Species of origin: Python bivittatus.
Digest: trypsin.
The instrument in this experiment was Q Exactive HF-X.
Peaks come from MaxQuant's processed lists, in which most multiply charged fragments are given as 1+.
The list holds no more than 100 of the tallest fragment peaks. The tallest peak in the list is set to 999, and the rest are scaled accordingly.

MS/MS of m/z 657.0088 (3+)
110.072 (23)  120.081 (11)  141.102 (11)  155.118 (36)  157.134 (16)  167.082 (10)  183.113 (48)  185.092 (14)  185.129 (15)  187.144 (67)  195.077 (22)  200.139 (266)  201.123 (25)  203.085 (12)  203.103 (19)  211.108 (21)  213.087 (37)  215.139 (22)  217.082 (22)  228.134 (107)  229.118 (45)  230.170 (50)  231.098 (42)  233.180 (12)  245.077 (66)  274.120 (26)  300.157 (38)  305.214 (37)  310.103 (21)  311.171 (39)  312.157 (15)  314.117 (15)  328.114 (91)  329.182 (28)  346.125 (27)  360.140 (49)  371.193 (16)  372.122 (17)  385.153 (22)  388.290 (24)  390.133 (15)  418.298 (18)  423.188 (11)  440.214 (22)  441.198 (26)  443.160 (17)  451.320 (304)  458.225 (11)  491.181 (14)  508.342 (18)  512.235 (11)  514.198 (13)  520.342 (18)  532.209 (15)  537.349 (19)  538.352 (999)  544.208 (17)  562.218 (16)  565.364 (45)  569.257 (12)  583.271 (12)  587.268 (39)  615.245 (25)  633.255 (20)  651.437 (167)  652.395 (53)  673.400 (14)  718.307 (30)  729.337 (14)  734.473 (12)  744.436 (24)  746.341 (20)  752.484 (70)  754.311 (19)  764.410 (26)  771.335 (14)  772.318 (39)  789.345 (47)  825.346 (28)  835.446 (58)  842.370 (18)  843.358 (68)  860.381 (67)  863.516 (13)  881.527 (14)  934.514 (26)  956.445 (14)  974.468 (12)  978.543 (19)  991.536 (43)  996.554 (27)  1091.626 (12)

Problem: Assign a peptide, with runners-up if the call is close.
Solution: NLTEEMAALDETISK[+304.2071]
Probability correct: 0.99

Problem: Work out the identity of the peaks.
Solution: int(AL-CO) 157.13; int(IS-H2O) 183.11; int(AL) 185.13; int(LT-CO) 187.14; a2 200.14; int(IS) 201.12; int(MA) 203.09; int(TE-CO) 203.10; b2-NH3 211.11; int(TE-H2O) 213.09; int(LT) 215.14; int(DE-CO) 217.08; b2 228.13; int(LD) 229.12; int(TE) 231.10; int(DE) 245.08; int(MAA) 274.12; int(ALD) 300.16; whole tag 305.21; b3-H2O 311.17; b3-NH3 312.16; int(DET-H2O) 328.11; b3 329.18; int(DET) 346.13; int(TEE) 360.14; int(AALD) 371.19; int(EEM-H2O) 372.12; int(EEM) 390.13; b4-H2O 440.21; b4-NH3 441.20; y1 451.32; b4 458.23; int(TEEM) 491.18; y2-H2O 520.34; y2 538.35; b5-H2O 569.26; b5 587.27; y3 651.44; b6 718.31; y4-H2O 734.47; y4 752.48; b7-H2O 771.34; b7-NH3 772.32; b7 789.35; b8-H2O 842.37; b8-NH3 843.36; b8 860.38; y5-H2O 863.52; y5 881.53; b9-NH3 956.45; y6-H2O 978.54; y6 996.55; y7-H2O 1091.63

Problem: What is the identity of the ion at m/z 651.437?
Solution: Ion y3 is the peak at m/z 651.437: the last 3 residues (ISK), charge 1+.